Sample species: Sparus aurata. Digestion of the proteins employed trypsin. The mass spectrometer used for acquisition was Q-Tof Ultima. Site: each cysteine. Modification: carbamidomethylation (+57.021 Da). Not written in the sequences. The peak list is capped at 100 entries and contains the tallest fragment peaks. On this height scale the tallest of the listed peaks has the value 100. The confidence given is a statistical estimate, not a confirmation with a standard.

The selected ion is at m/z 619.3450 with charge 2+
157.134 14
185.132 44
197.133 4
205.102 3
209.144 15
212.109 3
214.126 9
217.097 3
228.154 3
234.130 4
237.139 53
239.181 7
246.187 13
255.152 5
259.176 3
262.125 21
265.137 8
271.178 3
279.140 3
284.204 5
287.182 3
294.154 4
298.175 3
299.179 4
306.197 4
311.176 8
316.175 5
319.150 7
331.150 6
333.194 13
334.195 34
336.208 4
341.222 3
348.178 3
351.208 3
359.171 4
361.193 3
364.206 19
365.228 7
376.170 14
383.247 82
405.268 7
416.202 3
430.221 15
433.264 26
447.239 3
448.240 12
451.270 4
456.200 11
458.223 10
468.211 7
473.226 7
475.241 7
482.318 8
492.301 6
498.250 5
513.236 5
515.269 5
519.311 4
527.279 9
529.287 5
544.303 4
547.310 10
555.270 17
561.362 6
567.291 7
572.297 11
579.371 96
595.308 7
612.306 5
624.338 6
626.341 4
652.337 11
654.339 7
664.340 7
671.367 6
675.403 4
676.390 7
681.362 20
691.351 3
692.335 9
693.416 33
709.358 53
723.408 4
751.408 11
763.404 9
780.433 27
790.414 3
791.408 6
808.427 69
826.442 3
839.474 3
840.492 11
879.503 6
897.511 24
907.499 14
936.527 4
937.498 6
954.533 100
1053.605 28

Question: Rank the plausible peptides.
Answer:
1. ALVGGFNPVHVK (99%)

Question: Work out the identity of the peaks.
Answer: 157.134 -> a2, 185.132 -> b2, 214.126 -> int(VGG), 246.187 -> y2, 262.125 -> int(GGF), 284.204 -> b3, 311.176 -> int(NPV), 319.150 -> int(GFN), 334.195 -> int(PVH), 336.208 -> int(VHV), 341.222 -> b4, 361.193 -> int(VGGF), 376.170 -> int(GGFN), 383.247 -> y3, 416.202 -> int(GFNP), 433.264 -> int(PVHV), 448.240 -> int(NPVH), 482.318 -> y4, 579.371 -> y5, 676.390 -> y6-17, 693.416 -> y6, 840.492 -> y7, 897.511 -> y8, 937.498 -> y9-17, 954.533 -> y9, 1053.605 -> y10